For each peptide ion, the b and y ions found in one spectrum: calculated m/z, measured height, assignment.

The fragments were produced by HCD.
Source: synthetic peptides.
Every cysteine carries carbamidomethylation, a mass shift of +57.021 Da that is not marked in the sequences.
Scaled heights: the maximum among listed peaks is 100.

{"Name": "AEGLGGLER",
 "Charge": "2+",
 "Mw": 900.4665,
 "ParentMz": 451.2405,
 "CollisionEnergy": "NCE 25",
 "mz_array": [175.119,201.087,258.108,266.148,304.162,322.690,351.201,371.193,415.722,417.246,428.214,474.267,485.235,531.289,598.320,644.373,701.394,727.362,830.437],
 "intensity_array": [3,47,30,1,3,2,3,7,3,3,1,13,1,83,1,10,100,1,2],
 "label": ["y1","b2","b3","y5++","y2","y6++","y7++","b4","y8++","y3","b5","y4","b6","y5","b7","y6","y7","b8","y8"]}

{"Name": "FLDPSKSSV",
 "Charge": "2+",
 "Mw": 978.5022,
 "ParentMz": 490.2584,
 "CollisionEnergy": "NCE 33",
 "mz_array": [118.086,205.118,261.160,292.150,302.669,360.182,376.187,420.245,507.277,604.330,719.357,775.398,832.441,862.430],
 "intensity_array": [4,3,30,1,15,1,15,21,16,100,37,1,5,1],
 "label": ["y1","y2","b2","y3","y6++","y7++","b3","y4","y5","y6","y7","b7","y8","b8"]}

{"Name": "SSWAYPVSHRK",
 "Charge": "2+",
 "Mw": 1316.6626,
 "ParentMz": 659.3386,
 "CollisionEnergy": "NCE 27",
 "mz_array": [147.113,175.071,303.214,361.151,362.217,432.188,440.273,443.748,479.267,527.305,572.307,586.286,595.251,615.823,626.373,723.426,886.489,957.526,1143.606],
 "intensity_array": [1,1,2,19,5,32,1,11,7,7,17,1,5,4,4,100,30,18,2],
 "label": ["y1","b2","y2","b3","y6++","b4","y3","y7++","y8++","y4","y9++","b10++","b5","y10++","y5","y6","y7","y8","y9"]}

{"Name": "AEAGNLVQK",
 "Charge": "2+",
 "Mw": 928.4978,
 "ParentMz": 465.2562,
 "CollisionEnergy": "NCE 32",
 "mz_array": [147.113,201.087,244.166,272.124,275.171,365.216,374.240,429.738,487.324,556.273,601.367,655.341,658.388,729.425,858.468],
 "intensity_array": [30,75,2,5,17,3,13,3,7,2,6,3,29,100,4],
 "label": ["y1","b2","y4++","b3","y2","y7++","y3","y8++","y4","b6","y5","b7","y6","y7","y8"]}

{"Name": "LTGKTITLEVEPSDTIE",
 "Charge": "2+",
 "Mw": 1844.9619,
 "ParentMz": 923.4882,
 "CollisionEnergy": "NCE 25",
 "mz_array": [148.060,215.139,261.145,362.192,400.255,477.219,479.284,501.303,528.819,564.251,593.340,614.387,641.866,661.304,685.382,715.435,742.896,790.346,793.420,816.422,828.519,849.962,866.946,889.415,957.562,1018.458,1056.630,1131.542,1185.672,1232.589,1282.725,1369.757,1484.784,1585.832,1631.837],
 "intensity_array": [4,10,15,3,3,2,2,5,1,1,2,17,2,100,1,12,4,25,27,2,26,9,1,6,16,8,32,3,65,3,1,2,5,5,1],
 "label": ["y1","b2","y2","y3","b4","y4","b9++","b5","b10++","y5","b11++","b6","b12++","y6","b13++","b7","b14++","y7","b15++","y15++","b8","b16++","y16++","y8","b9","y9","b10","y10","b11","y11","b12","b13","b14","b15","y15"]}

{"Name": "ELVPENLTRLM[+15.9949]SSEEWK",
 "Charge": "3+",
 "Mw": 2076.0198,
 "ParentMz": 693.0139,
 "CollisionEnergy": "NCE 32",
 "mz_array": [147.113,243.134,333.192,342.202,462.235,591.277,591.285,641.808,678.309,698.350,755.372,765.341,819.893,868.420,917.954],
 "intensity_array": [11,67,22,6,4,2,2,6,2,4,16,5,16,100,10],
 "label": ["y1","b2","y2","b3","y3","y4","y9++","y10++","y5","y11++","y12++","y6","y13++","y14++","y15++"]}

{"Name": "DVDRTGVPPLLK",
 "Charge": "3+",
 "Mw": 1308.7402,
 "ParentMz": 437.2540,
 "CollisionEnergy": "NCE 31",
 "mz_array": [147.113,215.103,235.670,260.197,284.197,322.654,373.281,470.334,486.231,490.816,548.330,567.386,587.278,597.864,644.300,666.455,723.476,743.368,824.524],
 "intensity_array": [26,7,3,19,48,3,5,44,3,7,54,100,2,2,85,1,1,34,1],
 "label": ["y1","b2","y4++","y2","y5++","b6++","y3","y4","b4","y9++","y10++","y5","b5","y11++","b6","y6","y7","b7","y8"]}

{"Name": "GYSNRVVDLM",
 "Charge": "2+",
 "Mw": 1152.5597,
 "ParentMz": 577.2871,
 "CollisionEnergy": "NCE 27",
 "mz_array": [150.058,221.092,263.142,378.169,446.220,502.762,578.268,677.337,776.405,846.450,891.432,933.482,1004.516],
 "intensity_array": [47,8,22,4,13,7,8,13,45,5,100,35,62],
 "label": ["y1","b2","y2","y3","b8++","b9++","b5","b6","b7","y7","b8","y8","b9"]}